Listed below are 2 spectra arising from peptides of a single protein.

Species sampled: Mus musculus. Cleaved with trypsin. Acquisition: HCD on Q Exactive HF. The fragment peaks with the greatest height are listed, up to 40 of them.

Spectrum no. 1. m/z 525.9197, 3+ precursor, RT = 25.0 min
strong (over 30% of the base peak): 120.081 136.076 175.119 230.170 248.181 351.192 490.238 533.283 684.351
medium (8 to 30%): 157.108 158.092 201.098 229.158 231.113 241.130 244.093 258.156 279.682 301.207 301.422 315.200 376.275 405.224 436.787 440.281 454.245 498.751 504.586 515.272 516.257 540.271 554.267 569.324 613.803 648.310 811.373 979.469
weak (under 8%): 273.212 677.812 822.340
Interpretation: (+229.16)-AREDYDQFM(+15.99)R
P(correct): 0.99
Interpreted peaks: 175.119: y1+, 301.207: b1+, 229.158: b2++, 351.192: b4++, 979.469: b6+, 490.238: b6++, 554.267: b7++, 157.108: y1-H2O+, 158.092: y1-NH3+, 258.156: y2-CH4SO+, 405.224: y3-CH4SO+, 533.283: y4-CH4SO+, 648.310: y5-CH4SO+, 811.373: y6-CH4SO+, 440.281: b2-NH3+, 569.324: b3-NH3+, 684.351: b4-NH3+, 273.212: a1+, 504.586: prec-CH4SO+++, 244.093: internal-DQ, 120.081: Imm-F, 136.076: Imm-Y, 230.170: intact tag

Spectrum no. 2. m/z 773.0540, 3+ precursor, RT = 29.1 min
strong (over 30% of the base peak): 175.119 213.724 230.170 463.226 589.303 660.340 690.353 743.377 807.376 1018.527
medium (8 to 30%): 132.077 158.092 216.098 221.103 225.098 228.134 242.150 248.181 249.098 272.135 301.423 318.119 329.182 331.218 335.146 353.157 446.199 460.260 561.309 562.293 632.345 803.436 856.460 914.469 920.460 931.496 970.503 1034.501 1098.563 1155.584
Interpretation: (+229.16)-TEEAM(+15.99)LNQHSQLQVSSNR
P(correct): 0.99
Interpreted peaks: 175.119: y1+, 463.226: y4+, 562.293: y5+, 690.353: y6+, 803.436: y7+, 931.496: y8+, 1018.527: y9+, 1155.584: y10+, 331.218: b1+, 460.260: b2+, 589.303: b3+, 660.340: b4+, 807.376: b5+, 920.460: b6+, 1034.501: b7+, 158.092: y1-NH3+, 272.135: y2-NH3+, 446.199: y4-NH3+, 914.469: y8-NH3+, 743.377: b5-CH4SO+, 856.460: b6-CH4SO+, 970.503: b7-CH4SO+, 1098.563: b8-CH4SO+, 561.309: a3+, 632.345: a4+, 216.098: internal-SQ, 225.098: internal-HS, 228.134: internal-LN, 242.150: internal-QL, 329.182: internal-SQL, 335.146: internal-QHS-H2O, 353.157: internal-QHS, 230.170: intact tag

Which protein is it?
Prickle-like protein 2 (Prickle2, Q80Y24).

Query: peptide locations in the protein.
TEEAMLNQHSQLQVSSNR (347-364), AREDYDQFMR (720-729).

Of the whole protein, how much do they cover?
3%, that is 28 of 845 residues.